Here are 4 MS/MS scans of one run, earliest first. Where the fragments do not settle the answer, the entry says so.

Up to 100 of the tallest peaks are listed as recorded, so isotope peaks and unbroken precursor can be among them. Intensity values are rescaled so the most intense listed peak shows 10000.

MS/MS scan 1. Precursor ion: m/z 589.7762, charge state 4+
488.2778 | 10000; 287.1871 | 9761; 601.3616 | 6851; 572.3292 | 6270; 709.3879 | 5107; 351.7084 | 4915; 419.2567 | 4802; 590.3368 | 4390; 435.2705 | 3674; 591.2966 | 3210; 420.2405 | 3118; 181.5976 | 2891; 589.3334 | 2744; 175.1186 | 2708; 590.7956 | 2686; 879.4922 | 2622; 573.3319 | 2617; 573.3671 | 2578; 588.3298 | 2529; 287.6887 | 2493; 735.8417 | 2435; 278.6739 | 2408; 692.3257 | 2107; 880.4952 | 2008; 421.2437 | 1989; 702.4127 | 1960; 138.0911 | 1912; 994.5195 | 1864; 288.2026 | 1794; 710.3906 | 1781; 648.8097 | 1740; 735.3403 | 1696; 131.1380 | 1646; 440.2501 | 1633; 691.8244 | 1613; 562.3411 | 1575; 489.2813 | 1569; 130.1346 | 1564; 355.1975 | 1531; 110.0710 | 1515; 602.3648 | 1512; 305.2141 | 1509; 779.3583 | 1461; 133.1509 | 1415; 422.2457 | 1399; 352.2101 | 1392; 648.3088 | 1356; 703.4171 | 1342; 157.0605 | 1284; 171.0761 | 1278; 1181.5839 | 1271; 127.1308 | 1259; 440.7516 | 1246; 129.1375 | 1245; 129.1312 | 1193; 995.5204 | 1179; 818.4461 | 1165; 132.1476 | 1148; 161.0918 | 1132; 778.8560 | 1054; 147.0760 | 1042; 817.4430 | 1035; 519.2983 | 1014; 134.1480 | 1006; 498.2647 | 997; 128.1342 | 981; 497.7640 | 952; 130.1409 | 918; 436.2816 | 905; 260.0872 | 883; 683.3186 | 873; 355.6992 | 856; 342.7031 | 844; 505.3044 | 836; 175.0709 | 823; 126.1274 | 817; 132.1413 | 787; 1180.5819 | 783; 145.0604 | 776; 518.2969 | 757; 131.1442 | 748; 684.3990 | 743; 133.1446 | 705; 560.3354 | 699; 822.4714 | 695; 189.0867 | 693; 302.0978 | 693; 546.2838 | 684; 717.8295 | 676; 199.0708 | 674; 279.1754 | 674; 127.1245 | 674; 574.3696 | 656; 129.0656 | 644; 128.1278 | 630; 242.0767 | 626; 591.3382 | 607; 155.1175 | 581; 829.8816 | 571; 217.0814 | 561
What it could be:
  [TMTpro]-NS[Phospho]ITSSSDGEDGLHHFLR | 99%
Mods: a TMTpro tag on the N-terminus and phosphorylation on S2; Chemical formula: C90[13C]7H152N27[15N]2O37P; Matched intensity: 61%; Taxon: Mus musculus; Observed mass: 2355.076 Da
Annotated peaks:
110.0710 imm(H)
126.1274 reporter ion
127.1245 reporter ion
127.1308 reporter ion
128.1278 reporter ion
128.1342 reporter ion
129.1312 reporter ion
129.1375 reporter ion
130.1346 reporter ion
130.1409 reporter ion
131.1380 reporter ion
131.1442 reporter ion
132.1413 reporter ion
132.1476 reporter ion
133.1446 reporter ion
133.1509 reporter ion
134.1480 reporter ion
147.0760 int. SS-CO
157.0605 int. SS-H2O
161.0918 int. TS-CO
171.0761 int. TS-H2O
175.0709 int. SS
175.1186 y1
189.0867 int. TS
242.0767 int. SDG-H2O
260.0872 int. SDG
288.2026 y2
302.0978 int. DGE
305.2141 tag ion
355.1975 y5 2+
355.6992 y5 2+ M+1
419.2567 b1
435.2705 y3
440.2501 y7 2+
440.7516 y7 2+ M+1
488.2778 b2-H3PO4
489.2813 b2-H3PO4 M+1
497.7640 y8 2+
498.2647 y8 2+ M+1
572.3292 y4
573.3319 y4 M+1
601.3616 b3-H3PO4
602.3648 b3-H3PO4 M+1
648.3088 y11 2+
648.8097 y11 2+ M+1
691.8244 y12 2+
692.3257 y12 2+ M+1
702.4127 b4-H3PO4
703.4171 b4-H3PO4 M+1
709.3879 y5
710.3906 y5 M+1
735.3403 y13 2+
735.8417 y13 2+ M+1
778.8560 y14 2+
779.3583 y14 2+ M+1
822.4714 y6
879.4922 y7
880.4952 y7 M+1
994.5195 y8
995.5204 y8 M+1
1180.5819 y10

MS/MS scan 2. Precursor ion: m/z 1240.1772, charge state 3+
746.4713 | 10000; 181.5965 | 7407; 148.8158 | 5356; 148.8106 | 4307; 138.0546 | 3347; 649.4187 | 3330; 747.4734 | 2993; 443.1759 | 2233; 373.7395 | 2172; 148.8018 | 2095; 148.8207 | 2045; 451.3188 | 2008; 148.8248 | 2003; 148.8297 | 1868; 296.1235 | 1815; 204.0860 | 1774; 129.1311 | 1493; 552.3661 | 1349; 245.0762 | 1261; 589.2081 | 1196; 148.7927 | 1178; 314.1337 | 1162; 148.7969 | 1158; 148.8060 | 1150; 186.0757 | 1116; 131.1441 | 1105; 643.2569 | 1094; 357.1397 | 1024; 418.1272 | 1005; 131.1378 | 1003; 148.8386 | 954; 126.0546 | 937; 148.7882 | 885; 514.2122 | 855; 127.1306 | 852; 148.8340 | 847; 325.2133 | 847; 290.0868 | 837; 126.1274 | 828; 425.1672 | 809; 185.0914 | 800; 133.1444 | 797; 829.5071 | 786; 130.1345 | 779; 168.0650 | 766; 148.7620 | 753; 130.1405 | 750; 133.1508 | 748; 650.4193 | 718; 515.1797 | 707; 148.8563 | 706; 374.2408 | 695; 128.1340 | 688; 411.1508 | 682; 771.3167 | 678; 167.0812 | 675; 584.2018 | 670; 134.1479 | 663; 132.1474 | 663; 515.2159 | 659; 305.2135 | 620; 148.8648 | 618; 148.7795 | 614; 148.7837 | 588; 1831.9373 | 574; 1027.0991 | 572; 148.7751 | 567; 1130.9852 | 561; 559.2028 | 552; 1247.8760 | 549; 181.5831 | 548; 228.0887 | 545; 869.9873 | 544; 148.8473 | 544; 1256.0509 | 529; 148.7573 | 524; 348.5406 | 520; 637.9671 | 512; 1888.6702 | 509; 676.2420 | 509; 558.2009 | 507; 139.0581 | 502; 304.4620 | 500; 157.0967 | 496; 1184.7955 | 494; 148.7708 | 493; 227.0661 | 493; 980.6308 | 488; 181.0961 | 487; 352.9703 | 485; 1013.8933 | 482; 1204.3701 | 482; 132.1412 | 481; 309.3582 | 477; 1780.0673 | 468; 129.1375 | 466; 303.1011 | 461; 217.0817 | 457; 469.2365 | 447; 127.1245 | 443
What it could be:
  [Acetyl]-MEDPSEEAEQPSGDPGMGMDSVEAGDTT[Phospho]PPTK[TMTpro] | 70%
  [Acetyl]-MEDPSEEAEQPSGDPGMGMDSVEAGDT[Phospho]TPPTK[TMTpro] | 5%
  [Acetyl]-MEDPSEEAEQPSGDPGMGMDS[Phospho]VEAGDTTPPTK[TMTpro] | 5%
Taxon: Mus musculus; Observed mass: 3717.510 Da
Annotated peaks (first sequence):
126.1274 reporter ion
127.1245 reporter ion
127.1306 reporter ion
128.1340 reporter ion
129.1311 reporter ion
129.1375 reporter ion
130.1345 reporter ion
130.1405 reporter ion
131.1378 reporter ion
131.1441 reporter ion
132.1412 reporter ion
132.1474 reporter ion
133.1444 reporter ion
133.1508 reporter ion
134.1479 reporter ion
296.1235 int. PSE-H2O
303.1011 b2
305.2135 tag ion
314.1337 int. PSE
325.2133 y3 2+
357.1397 int. PSGD
373.7395 y4 2+
374.2408 y4 2+ M+1
418.1272 b3
443.1759 int. PSEE
451.3188 y1
514.2122 int. PSEEA
515.1797 b4
552.3661 y2
584.2018 b5-H2O
589.2081 int. PGMGMD
643.2569 int. PSEEAE
649.4187 y3
650.4193 y3 M+1
746.4713 y4
747.4734 y4 M+1
829.5071 y5-H3PO4

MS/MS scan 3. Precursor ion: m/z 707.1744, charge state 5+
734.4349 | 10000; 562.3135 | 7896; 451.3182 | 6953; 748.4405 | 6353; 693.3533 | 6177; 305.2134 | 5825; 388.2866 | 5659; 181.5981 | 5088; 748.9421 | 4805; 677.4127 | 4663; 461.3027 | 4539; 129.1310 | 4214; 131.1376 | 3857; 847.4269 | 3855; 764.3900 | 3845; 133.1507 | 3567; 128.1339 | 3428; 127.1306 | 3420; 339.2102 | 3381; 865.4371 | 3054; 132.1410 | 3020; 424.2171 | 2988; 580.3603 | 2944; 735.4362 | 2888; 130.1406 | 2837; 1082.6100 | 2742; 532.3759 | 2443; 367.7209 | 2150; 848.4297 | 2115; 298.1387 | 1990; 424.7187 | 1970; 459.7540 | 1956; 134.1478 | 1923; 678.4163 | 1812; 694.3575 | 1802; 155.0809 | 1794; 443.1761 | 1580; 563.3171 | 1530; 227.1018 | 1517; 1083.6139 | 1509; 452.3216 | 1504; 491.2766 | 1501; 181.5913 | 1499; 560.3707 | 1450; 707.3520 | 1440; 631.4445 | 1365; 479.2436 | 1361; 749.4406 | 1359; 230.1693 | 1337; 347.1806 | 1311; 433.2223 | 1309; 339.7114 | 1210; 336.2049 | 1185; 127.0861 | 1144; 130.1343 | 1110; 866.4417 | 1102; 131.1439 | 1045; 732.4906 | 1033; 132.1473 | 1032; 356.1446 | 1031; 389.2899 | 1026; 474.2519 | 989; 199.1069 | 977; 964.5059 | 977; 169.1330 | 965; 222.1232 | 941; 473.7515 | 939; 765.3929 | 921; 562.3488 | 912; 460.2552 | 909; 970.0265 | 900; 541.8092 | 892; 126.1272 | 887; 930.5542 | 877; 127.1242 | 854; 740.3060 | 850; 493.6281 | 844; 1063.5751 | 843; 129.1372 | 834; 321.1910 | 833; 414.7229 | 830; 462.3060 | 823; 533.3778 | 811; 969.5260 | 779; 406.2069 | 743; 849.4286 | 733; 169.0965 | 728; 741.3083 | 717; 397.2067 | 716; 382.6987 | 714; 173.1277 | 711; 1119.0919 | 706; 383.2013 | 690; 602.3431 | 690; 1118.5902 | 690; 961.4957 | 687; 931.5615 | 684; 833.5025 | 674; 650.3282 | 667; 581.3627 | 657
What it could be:
  [TMTpro]-GEAMATVVK[TMTpro]PEESPAEVTS[Phospho]PVGPEK[TMTpro] | 95%
Mods: a TMTpro tag on the N-terminus, a TMTpro tag on K9, phosphorylation on S19 and a TMTpro tag on K25; Chemical formula: C133[13C]21H255N30[15N]6O52PS; Matched intensity: 73%; Taxon: Mus musculus; Observed mass: 3530.836 Da
Annotated peaks:
126.1272 reporter ion
127.0861 int. GP-CO
127.1242 reporter ion
127.1306 reporter ion
128.1339 reporter ion
129.1310 reporter ion
129.1372 reporter ion
130.1343 reporter ion
130.1406 reporter ion
131.1376 reporter ion
131.1439 reporter ion
132.1410 reporter ion
132.1473 reporter ion
133.1507 reporter ion
134.1478 reporter ion
155.0809 int. GP
169.0965 int. PA
199.1069 int. PE-CO
227.1018 int. PE
298.1387 int. PAE
305.2134 tag ion
339.2102 y3 2+
339.7114 y3 2+ M+1
356.1446 int. PEE
367.7209 y4 2+
397.2067 int. PAEV
443.1761 int. PEES
451.3182 y1
452.3216 y1 M+1
491.2766 b2
532.3759 int. VK[TMTpro]
533.3778 int. VK[TMTpro] M+1
562.3135 b3
562.3488 y2-H2O
563.3171 b3 M+1
580.3603 y2
581.3627 y2 M+1
631.4445 int. VVK[TMTpro]
677.4127 y3
678.4163 y3 M+1
693.3533 b4
694.3575 b4 M+1
732.4906 int. TVVK[TMTpro]
734.4349 y4
735.4362 y4 M+1
748.4405 b9 2+
748.9421 b9 2+ M+1
749.4406 b9 2+ M+2
764.3900 b5
765.3929 b5 M+1
833.5025 y5
847.4269 b6-H2O
848.4297 b6-H2O M+1
849.4286 b6-H2O M+2
865.4371 b6
866.4417 b6 M+1
930.5542 y6
931.5615 y6 M+1
964.5059 b7
969.5260 b13 2+
970.0265 b13 2+ M+1
1063.5751 b8

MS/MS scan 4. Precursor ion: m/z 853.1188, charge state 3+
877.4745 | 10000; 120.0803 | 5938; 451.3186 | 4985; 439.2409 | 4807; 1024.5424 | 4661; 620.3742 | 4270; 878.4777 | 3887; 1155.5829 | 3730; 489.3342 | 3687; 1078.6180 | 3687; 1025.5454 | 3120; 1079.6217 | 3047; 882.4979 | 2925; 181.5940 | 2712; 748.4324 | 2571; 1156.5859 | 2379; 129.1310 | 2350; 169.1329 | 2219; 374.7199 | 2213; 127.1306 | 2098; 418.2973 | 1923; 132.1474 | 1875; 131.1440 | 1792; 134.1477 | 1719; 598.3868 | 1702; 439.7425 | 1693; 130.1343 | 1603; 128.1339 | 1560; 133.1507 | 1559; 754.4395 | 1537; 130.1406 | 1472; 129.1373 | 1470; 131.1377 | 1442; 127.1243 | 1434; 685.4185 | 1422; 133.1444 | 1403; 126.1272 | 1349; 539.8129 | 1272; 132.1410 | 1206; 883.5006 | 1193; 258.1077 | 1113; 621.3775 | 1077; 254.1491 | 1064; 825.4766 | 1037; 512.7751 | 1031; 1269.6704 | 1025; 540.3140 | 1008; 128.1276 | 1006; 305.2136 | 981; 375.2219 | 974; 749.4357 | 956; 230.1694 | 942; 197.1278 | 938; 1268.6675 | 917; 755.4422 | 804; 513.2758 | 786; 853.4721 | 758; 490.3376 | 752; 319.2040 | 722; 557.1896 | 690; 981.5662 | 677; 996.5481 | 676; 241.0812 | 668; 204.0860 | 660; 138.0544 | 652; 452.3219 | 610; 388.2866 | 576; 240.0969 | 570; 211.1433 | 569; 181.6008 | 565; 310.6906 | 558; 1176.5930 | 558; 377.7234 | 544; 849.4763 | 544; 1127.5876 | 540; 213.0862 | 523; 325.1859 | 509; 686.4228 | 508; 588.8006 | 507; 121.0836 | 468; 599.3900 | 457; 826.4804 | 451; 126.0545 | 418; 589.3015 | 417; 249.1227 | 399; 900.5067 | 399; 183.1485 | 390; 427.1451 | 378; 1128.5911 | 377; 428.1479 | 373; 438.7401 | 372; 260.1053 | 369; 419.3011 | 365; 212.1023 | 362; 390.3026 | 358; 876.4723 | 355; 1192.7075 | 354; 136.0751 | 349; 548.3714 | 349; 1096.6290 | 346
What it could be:
  [TMTpro]-LAMQEFMILPVGAS[Phospho]SFK[TMTpro] | 98%
Mods: a TMTpro tag on the N-terminus, phosphorylation on S14 and a TMTpro tag on K17; Chemical formula: C102[13C]14H188N21[15N]4O32PS2; Matched intensity: 82%; Taxon: Mus musculus; Observed mass: 2556.335 Da
Annotated peaks:
120.0803 imm(F)
121.0836 imm(F) M+1
126.1272 reporter ion
127.1243 reporter ion
127.1306 reporter ion
128.1276 reporter ion
128.1339 reporter ion
129.1310 reporter ion
129.1373 reporter ion
130.1343 reporter ion
130.1406 reporter ion
131.1377 reporter ion
131.1440 reporter ion
132.1410 reporter ion
132.1474 reporter ion
133.1444 reporter ion
133.1507 reporter ion
134.1477 reporter ion
169.1329 int. PV-CO
183.1485 int. LP-CO
197.1278 int. PV
211.1433 int. LP
240.0969 int. QE-H2O
254.1491 int. PVG
258.1077 int. QE
260.1053 int. MQ
305.2136 tag ion
325.1859 int. PVGA
377.7234 y4-H3PO4 2+
390.3026 a1
418.2973 b1
419.3011 b1 M+1
451.3186 y1
452.3219 y1 M+1
489.3342 b2
490.3376 b2 M+1
539.8129 y8-H3PO4 2+
540.3140 y8-H3PO4 2+ M+1
588.8006 y8 2+
589.3015 y8 2+ M+1
598.3868 y2
599.3900 y2 M+1
620.3742 b3
621.3775 b3 M+1
685.4185 y3
686.4228 y3 M+1
748.4324 b4
749.4357 b4 M+1
754.4395 y4-H3PO4
755.4422 y4-H3PO4 M+1
825.4766 y5-H3PO4
826.4804 y5-H3PO4 M+1
849.4763 a5
877.4745 b5
878.4777 b5 M+1
882.4979 y6-H3PO4
883.5006 y6-H3PO4 M+1
981.5662 y7-H3PO4
996.5481 a6
1024.5424 b6
1025.5454 b6 M+1
1078.6180 y8-H3PO4
1079.6217 y8-H3PO4 M+1
1127.5876 a7
1128.5911 a7 M+1
1155.5829 b7
1156.5859 b7 M+1
1176.5930 y8
1268.6675 b8
1269.6704 b8 M+1

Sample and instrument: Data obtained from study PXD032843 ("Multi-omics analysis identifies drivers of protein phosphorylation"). Sample origin: Mus musculus. The sample: strain: Collaborative Cross strains (mixed in multiplex); material: heart; treatment: fasted 6 hours; extract: Fe-NTA phosphopeptide enrichment; multiplexed samples: male and female mice of 58 Collaborative Cross strains plus pooled reference. The sample was digested using trypsin. The technique used to fragment the peptides was HCD.